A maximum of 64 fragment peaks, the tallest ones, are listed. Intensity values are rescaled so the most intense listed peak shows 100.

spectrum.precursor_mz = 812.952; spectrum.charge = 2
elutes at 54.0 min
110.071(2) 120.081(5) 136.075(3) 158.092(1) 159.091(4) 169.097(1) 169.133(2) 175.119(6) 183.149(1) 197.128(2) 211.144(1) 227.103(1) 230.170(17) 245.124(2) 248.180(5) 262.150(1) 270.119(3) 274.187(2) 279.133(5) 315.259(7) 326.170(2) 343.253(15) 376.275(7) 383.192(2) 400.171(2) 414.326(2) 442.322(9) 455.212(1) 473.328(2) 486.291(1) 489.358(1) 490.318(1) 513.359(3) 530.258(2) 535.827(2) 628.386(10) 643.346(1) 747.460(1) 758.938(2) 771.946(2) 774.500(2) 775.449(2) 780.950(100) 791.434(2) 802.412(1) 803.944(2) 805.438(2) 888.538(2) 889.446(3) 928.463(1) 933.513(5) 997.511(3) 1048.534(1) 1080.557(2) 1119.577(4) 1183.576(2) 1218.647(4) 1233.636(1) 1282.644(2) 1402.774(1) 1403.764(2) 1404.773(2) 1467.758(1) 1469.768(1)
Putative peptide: [+229.1629]-LVADFLTVAGM[+15.9949]SR
Confidence: 0.99
Other contenders: none
Modifications: a TMT 6/10/11-plex tag on the N-terminus and oxidation on M11
Monoisotopic mass: 1623.8857 Da
Intensity explained: 71%
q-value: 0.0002
From protein: Ribose-phosphate pyrophosphokinase (prs, A0A6P1ZM53)
Location: 112-124
Precursor neutral mass: 1623.889 Da
Residues the ladder does not order: T7-M11
Fragment annotation: 120.081 [F immonium], 158.092 [y1-NH3], 175.119 [y1], 230.170 [tag ion], 245.124 [y2-NH3], 262.150 [y2], 315.259 [a1], 343.253 [b1], 414.326 [a2], 442.322 [b2], 513.359 [b3], 628.386 [b4], 747.460 [a5], 775.449 [b5], 780.950 [prec-CH4SO 2+], 803.944 [prec-H2O 2+], 888.538 [b6], 933.513 [y9-CH4SO], 997.511 [y9], 1048.534 [y10-CH4SO], 1119.577 [y11-CH4SO], 1183.576 [y11], 1218.647 [y12-CH4SO], 1282.644 [y12]

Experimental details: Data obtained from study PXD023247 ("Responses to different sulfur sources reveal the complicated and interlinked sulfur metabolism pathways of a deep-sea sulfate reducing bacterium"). Sample: Oceanidesulfovibrio marinus. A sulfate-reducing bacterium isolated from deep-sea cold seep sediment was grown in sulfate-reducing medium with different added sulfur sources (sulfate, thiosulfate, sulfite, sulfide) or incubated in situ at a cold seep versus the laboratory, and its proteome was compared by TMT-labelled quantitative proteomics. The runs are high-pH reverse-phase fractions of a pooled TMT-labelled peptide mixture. Conditions of this sample: run type: fraction series; strain: CS1; material: cells. Proteins were digested with trypsin. Fragmentation was carried out by HCD, with Q Exactive Plus as the instrument.